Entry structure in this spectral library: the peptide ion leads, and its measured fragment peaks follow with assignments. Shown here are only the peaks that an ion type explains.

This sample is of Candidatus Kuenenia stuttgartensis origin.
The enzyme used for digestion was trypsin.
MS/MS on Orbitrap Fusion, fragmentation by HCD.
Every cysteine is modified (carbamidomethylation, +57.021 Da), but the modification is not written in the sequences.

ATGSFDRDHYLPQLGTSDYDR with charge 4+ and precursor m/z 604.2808
    131.082 = 4 int TG-CO
    136.076 = 29 Imm-Y
    145.098 = 28 a2
    155.082 = 5 b2-H2O
    159.077 = 6 int TG
    173.093 = 21 b2
    175.120 = 36 y1
    198.125 = 15 int PQ-CO
    212.104 = 4 b3-H2O
    226.120 = 58 int PQ
    273.121 = 5 y2-NH3
    290.148 = 9 y2
    339.204 = 16 int LPQ
    369.658 = 3 y6-H2O^2+
    396.226 = 4 int PQLG
    398.169 = 27 y7-H2O^2+
    453.212 = 67 y3
    485.214 = 4 b9-H2O^2+
    494.220 = 33 b9^2+
    551.212 = 3 y4-NH3
    566.747 = 10 b10-H2O^2+
    567.268 = 27 y10-H2O^2+
    568.239 = 48 y4
    575.752 = 71 b10^2+
    623.289 = 16 b11-H2O^2+
    632.295 = 100 b11^2+
    637.261 = 3 y5-H2O
    655.272 = 71 y5
    680.821 = 19 b12^2+
    735.846 = 6 b13-H2O^2+
    738.309 = 4 y6-H2O
    744.851 = 73 b13^2+
    756.320 = 42 y6
    795.331 = 79 y7-H2O
    801.394 = 5 b14^2+
    813.342 = 72 y7
    829.904 = 7 b15^2+
    850.374 = 8 b8
    908.416 = 51 y8-H2O
    926.426 = 18 y8
    987.433 = 24 b9
    1036.477 = 6 y9-H2O
    1122.502 = 4 a10
    1133.529 = 31 y10-H2O
    1150.497 = 17 b10
    1235.587 = 14 a11
    1245.573 = 4 b11-H2O
    1263.582 = 62 b11
Posterior probability: 0.99

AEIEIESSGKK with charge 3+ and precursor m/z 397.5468
    129.103 = 71 y1-H2O
    130.087 = 11 y1-NH3
    147.114 = 15 y1
    173.093 = 92 a2
    186.125 = 34 int GK
    199.073 = 3 int ES-H2O
    201.088 = 53 b2
    210.136 = 2 y4^2+
    215.140 = 100 int EI-CO
    217.083 = 2 int ES
    225.125 = 16 int EI-H2O
    243.135 = 57 int EI
    253.652 = 2 y5^2+
    255.146 = 2 int SGK-H2O
    257.199 = 3 y2-H2O
    273.157 = 10 int SGK
    275.209 = 11 y2
    286.178 = 2 a3
    296.162 = 2 b3-H2O
    309.168 = 10 y6-H2O^2+
    314.173 = 11 b3
    314.221 = 2 y3-H2O
    332.231 = 17 y3
    354.168 = 11 int EIE-H2O
    356.220 = 3 int IEI
    360.190 = 6 int SSGK
    361.137 = 2 int ESSG
    372.178 = 5 int EIE
    374.715 = 3 y7^2+
    401.253 = 3 y4-H2O
    415.221 = 3 a4
    419.263 = 25 y4
    425.205 = 2 b4-H2O
    430.232 = 14 y8-H2O^2+
    443.216 = 9 b4
    488.285 = 4 y5-H2O
    506.296 = 66 y5
    617.329 = 25 y6-H2O
    635.339 = 60 y6
    730.413 = 4 y7-H2O
    748.424 = 57 y7
    859.456 = 15 y8-H2O
    877.467 = 38 y8
Posterior probability: 0.99

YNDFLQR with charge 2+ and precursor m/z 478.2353
    120.081 = 10 Imm-F
    136.076 = 100 Imm-Y
    158.093 = 3 y1-NH3
    175.120 = 19 y1
    230.078 = 2 int ND
    235.109 = 2 int DF-CO
    242.151 = 3 int LQ
    250.120 = 3 a2
    261.088 = 8 b2-NH3
    263.104 = 2 int DF
    278.115 = 7 b2
    286.152 = 8 y2-NH3
    303.179 = 15 y2
    376.116 = 5 b3-NH3
    377.147 = 4 int NDF
    393.143 = 7 b3
    399.237 = 3 y3-NH3
    416.264 = 25 y3
    546.306 = 2 y4-NH3
    563.333 = 33 y4
    661.334 = 2 y5-NH3
    678.360 = 48 y5
    775.377 = 16 y6-NH3
    792.404 = 41 y6
Posterior probability: 0.99

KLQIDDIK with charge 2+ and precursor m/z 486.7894
    129.103 = 100 y1-H2O
    130.087 = 24 y1-NH3
    147.114 = 53 y1
    224.177 = 3 b2-H2O
    225.161 = 4 b2-NH3
    242.188 = 15 b2
    260.198 = 73 y2
    344.147 = 6 int IDD
    352.236 = 4 b3-H2O
    353.220 = 6 b3-NH3
    357.179 = 9 int QID
    370.247 = 7 b3
    375.226 = 8 y3
    455.336 = 3 a4
    472.206 = 14 int QIDD
    478.279 = 6 precursor-NH3^2+
    483.331 = 5 b4
    490.253 = 8 y4
    598.358 = 7 b5
    603.338 = 13 y5
    695.377 = 4 b6-H2O
    696.359 = 9 b6-NH3
    713.387 = 61 b6
    714.370 = 10 y6-NH3
    731.397 = 24 y6
    798.477 = 3 a7
    826.471 = 6 b7
    844.482 = 30 y7
Posterior probability: 0.99